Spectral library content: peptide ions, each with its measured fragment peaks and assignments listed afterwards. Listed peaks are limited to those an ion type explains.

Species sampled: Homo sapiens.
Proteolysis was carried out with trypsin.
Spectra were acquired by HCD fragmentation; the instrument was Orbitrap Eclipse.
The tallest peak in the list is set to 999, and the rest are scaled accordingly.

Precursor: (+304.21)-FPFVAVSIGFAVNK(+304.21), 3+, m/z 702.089
120.081 142 immonium F
143.118 78 int(VA-28)
169.097 33 int(VS-18)
171.113 61 int(VA)
173.128 63 int(SI-28)
177.102 47 int(GF-28)
187.108 44 int(VS)
191.118 28 int(FA-28)
201.123 42 int(SI)
205.097 61 int(GF)
219.113 43 int(FA)
240.134 181 int(AVS-18)
245.128 22 int(PF)
258.145 80 int(AVS)
276.134 71 int(GFA)
305.214 156 whole tag
318.181 28 int(FVA)
344.197 28 int(PFV)
357.213 21 int(VAVS)
415.234 23 int(PFVA)
424.288 99 a1
451.320 240 y1
452.283 646 b1
548.337 56 y2-17
565.363 525 y2
647.405 24 y3-17
664.432 287 y3
668.409 76 a3
696.404 999 b3
735.469 152 y4
767.478 71 a4
795.473 526 b4
838.515 21 a5
866.510 519 b5
882.537 52 y5
939.558 98 y6
965.578 78 b6
1034.599 155 b7-18
1035.602 192 b7-18 isotope
1052.612 39 b7
ID confidence: high, 99%

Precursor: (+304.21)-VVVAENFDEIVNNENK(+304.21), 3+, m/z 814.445
120.081 244 immonium F
201.087 91 int(AE)
226.082 62 int(EN-18)
229.093 49 int(NN)
234.124 70 int(NF-28)
244.093 90 int(EN)
245.077 124 int(DE)
262.118 87 int(NF)
263.102 77 int(FD)
305.215 179 whole tag
315.130 56 int(AEN)
358.136 38 int(NNE)
376.288 131 a1
377.146 76 int(NFD)
392.145 59 int(FDE)
404.283 441 b1
451.321 207 y1
503.352 623 b2
548.338 62 y2-17
565.364 285 y2
574.426 58 a3
602.420 999 b3
673.457 792 b4
676.395 63 y3-18
694.406 122 y3
774.507 42 a5
791.422 32 y4-17
802.500 615 b5
808.449 112 y4
888.548 59 a6
905.465 109 y5-17
916.543 472 b6
922.492 165 y5
1004.534 78 y6-17
1021.560 108 y6
1063.609 82 b7
1161.609 35 b8-17
1178.637 132 b8
1307.680 181 b9
ID confidence: high, 99%

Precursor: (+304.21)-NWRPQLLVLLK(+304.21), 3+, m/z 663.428
419.258 329 b1
451.320 999 y1
564.404 723 y2
606.864 468 b7^2
656.398 664 b8^2
677.489 588 y3
744.412 948 b3-17
776.556 240 y4
969.523 314 b5-17
970.527 351 b5-17 isotope
1082.612 276 b6-17
1283.791 375 a8
1311.786 282 b8
1312.788 400 b8 isotope
ID confidence: high, 99%

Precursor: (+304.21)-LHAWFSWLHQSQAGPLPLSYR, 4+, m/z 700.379
110.071 999 immonium H
120.081 241 immonium F
136.076 93 immonium Y
155.081 90 int(GP)
159.092 624 immonium W
175.119 196 y1
183.149 230 int(PL-28)
211.144 110 int(PL)
251.150 61 int(LH)
258.124 70 int(AW)
266.125 145 int(HQ)
278.182 521 b2^2
298.176 72 int(PLS)
305.214 185 whole tag
313.701 227 b3^2
318.179 63 y5^2
390.303 162 a1
406.741 125 b4^2
408.187 66 y3-17
418.298 846 b1
425.214 120 y3
480.274 100 b5^2
514.785 117 b6-18^2
523.791 80 b6^2
527.362 104 a2
538.297 127 y4
555.357 317 b2
598.397 61 a3
618.323 131 y5-17
626.394 401 b3
635.350 747 y5
748.433 67 y6
812.472 58 b4
813.475 60 b4 isotope
845.485 159 y7
902.507 216 y8
903.510 242 y8 isotope
973.542 160 y9
974.546 178 y9 isotope
1188.632 175 y11
1189.633 227 y11 isotope
1316.688 73 y12
1317.693 82 y12 isotope
ID confidence: high, 99%

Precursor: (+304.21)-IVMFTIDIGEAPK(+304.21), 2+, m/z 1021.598
120.081 196 immonium F
229.118 90 int(ID)
298.139 93 int(EAP)
305.214 412 whole tag
330.167 69 int(TID)
390.304 376 a1
418.299 934 b1
451.320 294 y1
517.367 629 b2
548.373 999 y2
619.412 160 y3
648.407 417 b3
730.435 73 y4-18
795.474 206 b4
805.475 78 y5
896.524 226 b5
1124.633 194 b7
ID confidence: high, 99%